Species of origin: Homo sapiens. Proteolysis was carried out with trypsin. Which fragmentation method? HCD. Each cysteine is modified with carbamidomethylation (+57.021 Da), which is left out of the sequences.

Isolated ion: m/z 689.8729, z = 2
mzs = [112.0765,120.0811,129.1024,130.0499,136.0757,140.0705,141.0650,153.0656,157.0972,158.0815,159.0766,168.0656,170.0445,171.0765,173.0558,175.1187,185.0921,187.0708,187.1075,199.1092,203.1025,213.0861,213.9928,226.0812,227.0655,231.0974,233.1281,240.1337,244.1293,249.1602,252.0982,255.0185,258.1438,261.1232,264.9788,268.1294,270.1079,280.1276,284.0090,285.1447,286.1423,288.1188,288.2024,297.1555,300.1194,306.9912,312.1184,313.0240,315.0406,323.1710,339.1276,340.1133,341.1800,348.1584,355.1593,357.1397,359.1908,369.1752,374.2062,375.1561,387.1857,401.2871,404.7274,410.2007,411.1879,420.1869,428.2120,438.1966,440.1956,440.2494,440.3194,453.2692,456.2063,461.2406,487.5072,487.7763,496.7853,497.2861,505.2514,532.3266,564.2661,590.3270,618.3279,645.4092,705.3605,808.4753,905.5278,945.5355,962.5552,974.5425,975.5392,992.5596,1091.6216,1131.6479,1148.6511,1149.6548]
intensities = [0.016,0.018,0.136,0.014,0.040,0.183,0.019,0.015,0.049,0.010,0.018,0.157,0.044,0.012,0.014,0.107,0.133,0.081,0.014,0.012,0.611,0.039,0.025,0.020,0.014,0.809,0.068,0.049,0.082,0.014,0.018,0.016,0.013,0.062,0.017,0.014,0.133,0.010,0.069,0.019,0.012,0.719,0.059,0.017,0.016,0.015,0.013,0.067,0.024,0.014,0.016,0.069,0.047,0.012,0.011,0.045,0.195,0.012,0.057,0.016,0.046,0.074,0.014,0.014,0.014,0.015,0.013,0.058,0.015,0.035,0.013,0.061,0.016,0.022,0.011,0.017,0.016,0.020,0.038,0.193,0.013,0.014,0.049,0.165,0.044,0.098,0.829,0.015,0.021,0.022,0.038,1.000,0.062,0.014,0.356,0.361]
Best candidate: TEGVSPYLMLIR
Probability: 0.99
Elemental formula: C62H103N15O18S; Mass error: -1.0 ppm; From protein: Coiled-coil domain-containing protein 68 (CCDC68, Q9H2F9); Measured neutral mass: 1377.731 Da
Peak identities: 175.1187 [y1] | 288.2024 [y2] | 401.2871 [y3] | 532.3266 [y4] | 645.4092 [y5] | 808.4753 [y6] | 905.5278 [y7] | 453.2692 [y7²⁺] | 992.5596 [y8] | 496.7853 [y8²⁺] | 1091.6216 [y9] | 1148.6511 [y10] | 231.0974 [b2] | 288.1188 [b3] | 387.1857 [b4] | 974.5425 [y8-H2O] | 975.5392 [y8-NH3] | 487.7763 [y8-H2O²⁺] | 213.0861 [b2-H2O] | 270.1079 [b3-H2O] | 369.1752 [b4-H2O] | 456.2063 [b5-H2O] | 203.1025 [a2] | 359.1908 [a4] | 129.1024 [internal GV-CO] | 157.0972 [internal GV] | 159.0766 [internal EG-CO] | 185.0921 [internal SP] | 187.0708 [internal EG] | 187.1075 [internal VS] | 233.1281 [internal PY-CO] | 244.1293 [internal GVS] | 261.1232 [internal PY] | 341.1800 [internal GVSP] | 374.2062 [internal PYL] | 461.2406 [internal SPYL] | 505.2514 [internal PYLM] | 618.3279 [internal PYLML] | 136.0757 [immonium Y] | 497.2861 [y8²⁺ isotope] | 1149.6548 [y10 isotope]